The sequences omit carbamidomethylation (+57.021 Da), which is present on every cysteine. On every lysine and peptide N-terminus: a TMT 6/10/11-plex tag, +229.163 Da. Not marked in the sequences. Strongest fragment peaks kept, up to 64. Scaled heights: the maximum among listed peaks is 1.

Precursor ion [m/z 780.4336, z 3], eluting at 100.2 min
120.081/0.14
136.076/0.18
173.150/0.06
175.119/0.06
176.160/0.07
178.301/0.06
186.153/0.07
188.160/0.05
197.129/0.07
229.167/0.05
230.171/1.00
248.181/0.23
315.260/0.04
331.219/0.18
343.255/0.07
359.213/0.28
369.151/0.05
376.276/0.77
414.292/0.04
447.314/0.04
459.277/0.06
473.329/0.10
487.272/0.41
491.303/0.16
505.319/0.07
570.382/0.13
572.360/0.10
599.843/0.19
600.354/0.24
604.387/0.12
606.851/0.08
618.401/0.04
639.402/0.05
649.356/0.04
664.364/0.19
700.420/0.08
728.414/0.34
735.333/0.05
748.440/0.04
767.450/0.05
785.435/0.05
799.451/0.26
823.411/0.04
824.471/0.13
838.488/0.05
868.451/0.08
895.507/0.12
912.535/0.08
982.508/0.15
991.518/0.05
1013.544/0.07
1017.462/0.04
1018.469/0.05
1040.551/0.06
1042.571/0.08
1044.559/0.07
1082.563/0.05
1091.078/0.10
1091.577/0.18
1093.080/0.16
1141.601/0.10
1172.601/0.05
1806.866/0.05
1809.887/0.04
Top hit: EQLQALNDRFAGYIDK
Probability: 0.99
PTMs: only the fixed ones; Monoisotopic mass: 2338.2687 Da; Bonds covered: 14 of 15; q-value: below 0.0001; Protein match: Neurofilament heavy polypeptide (Nefh, P19246); Protein positions: 97-112; Measured neutral mass: 2338.279 Da; Order not shown by the fragments: N7-D8
Assigned peaks: imm F 120.081; imm Y 136.076; cleaved tag 230.171; a1 331.219; b1 359.213; y1 376.276; a2 459.277; b2 487.272; y2 491.303; a3 572.360; y8^2 599.843; b3 600.354; y3 604.387; b9^2 649.356; a4 700.420; b4 728.414; y4 767.450; b5 799.451; y5 824.471; b13^2 868.451; y6 895.507; b6 912.535; b15^2 982.508; y7 1042.571; b8 1141.601

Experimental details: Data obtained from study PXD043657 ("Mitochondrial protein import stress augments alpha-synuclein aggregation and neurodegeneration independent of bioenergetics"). Derived from Mus musculus. Recorded for this sample: material: spinal cord, Triton X-100 insoluble fraction; extract: 0.5% Triton X-100 insoluble fraction. Proteolysis was carried out with trypsin. Run on Orbitrap Fusion Lumos.